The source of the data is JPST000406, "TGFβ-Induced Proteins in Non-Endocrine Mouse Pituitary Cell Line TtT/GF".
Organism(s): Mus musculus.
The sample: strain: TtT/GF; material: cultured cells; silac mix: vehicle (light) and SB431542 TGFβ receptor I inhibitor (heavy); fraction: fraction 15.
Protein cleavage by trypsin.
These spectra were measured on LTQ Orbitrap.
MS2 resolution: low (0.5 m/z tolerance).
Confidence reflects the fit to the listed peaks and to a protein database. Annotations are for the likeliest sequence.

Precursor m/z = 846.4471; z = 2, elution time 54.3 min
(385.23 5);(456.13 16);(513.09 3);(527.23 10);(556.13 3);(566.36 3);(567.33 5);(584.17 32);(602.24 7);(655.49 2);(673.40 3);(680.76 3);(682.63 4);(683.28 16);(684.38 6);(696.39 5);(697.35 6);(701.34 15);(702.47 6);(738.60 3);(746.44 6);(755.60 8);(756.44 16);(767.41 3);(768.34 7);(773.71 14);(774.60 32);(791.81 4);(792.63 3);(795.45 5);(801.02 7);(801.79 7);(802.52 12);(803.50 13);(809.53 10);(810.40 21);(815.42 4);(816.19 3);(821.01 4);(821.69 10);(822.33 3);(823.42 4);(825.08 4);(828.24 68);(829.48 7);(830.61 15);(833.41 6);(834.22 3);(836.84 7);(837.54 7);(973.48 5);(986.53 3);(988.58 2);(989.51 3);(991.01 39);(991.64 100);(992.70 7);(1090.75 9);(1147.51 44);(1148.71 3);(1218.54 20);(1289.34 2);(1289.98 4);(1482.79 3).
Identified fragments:
* 385.23 = b4-H2O
* 456.13 = b5-H2O
* 527.23 = b6-H2O
* 567.33 = y5
* 584.17 = b7-H2O
* 602.24 = b7
* 683.28 = b8-H2O
* 684.38 = b8-H2O isotope
* 696.39 = y6
* 701.34 = b8
* 702.47 = b8 isotope
* 746.44 = y15++
* 795.45 = y7
* 837.54 = prec-H2O++
* 973.48 = y9-H2O
* 991.64 = y9
* 992.70 = y9 isotope
* 1090.75 = y10
* 1147.51 = y11
* 1148.71 = y11 isotope
* 1218.54 = y12
* 1482.79 = b15
Best candidate: SIMAAAGVPVVEGYHGK[Label:13C(6)]
How sure: 0.99
Mass error: -0.7 ppm
Backbone bonds with an ion: 9 of 16
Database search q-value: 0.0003
Source protein: Methylcrotonoyl-CoA carboxylase subunit alpha, mitochondrial (Mccc1, Q99MR8)
Position in protein: 164-180
Measured neutral mass: 1690.880 Da
Order not shown by the fragments: S1-I2, M3-A5, P9-V10, G13-H15, G16-K17